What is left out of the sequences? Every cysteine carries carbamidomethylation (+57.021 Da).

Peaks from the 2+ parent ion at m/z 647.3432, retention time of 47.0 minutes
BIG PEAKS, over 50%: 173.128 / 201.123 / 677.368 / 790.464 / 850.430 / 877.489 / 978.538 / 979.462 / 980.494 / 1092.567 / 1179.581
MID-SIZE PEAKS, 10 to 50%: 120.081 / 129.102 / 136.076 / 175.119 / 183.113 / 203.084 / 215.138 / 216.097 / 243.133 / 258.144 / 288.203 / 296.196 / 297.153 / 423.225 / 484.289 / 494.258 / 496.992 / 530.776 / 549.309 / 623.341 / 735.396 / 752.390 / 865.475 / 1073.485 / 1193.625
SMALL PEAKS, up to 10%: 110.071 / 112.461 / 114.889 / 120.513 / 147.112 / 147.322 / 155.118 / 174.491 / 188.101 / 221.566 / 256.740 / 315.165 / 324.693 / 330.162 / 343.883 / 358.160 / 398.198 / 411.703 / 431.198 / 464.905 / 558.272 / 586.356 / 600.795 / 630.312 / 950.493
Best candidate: VTNTSIQFNLR isolated at M+1
Conf.: 0.90
Share of listed intensity explained: 49% | Bond coverage: 9 of 10 | Taxon: Homo sapiens | Order not shown by the fragments: F8-N9
Ions assigned: y1 = 175.119, y2 = 288.203, y4 = 549.309, y5 = 677.368, y6 = 790.464, y7 = 877.489, y8 = 978.538, y9 = 1092.567, y10 = 1193.625, b2 = 201.123, b3 = 315.165, b2-H2O = 183.113, b3-H2O = 297.153, b4-H2O = 398.198, a2 = 173.128, int(TN-CO) = 188.101, int(TN) = 216.097, Imm-F = 120.081

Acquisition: The sample originates from Homo sapiens. Peptides were produced with trypsin as the protease. Fragmentation type: HCD.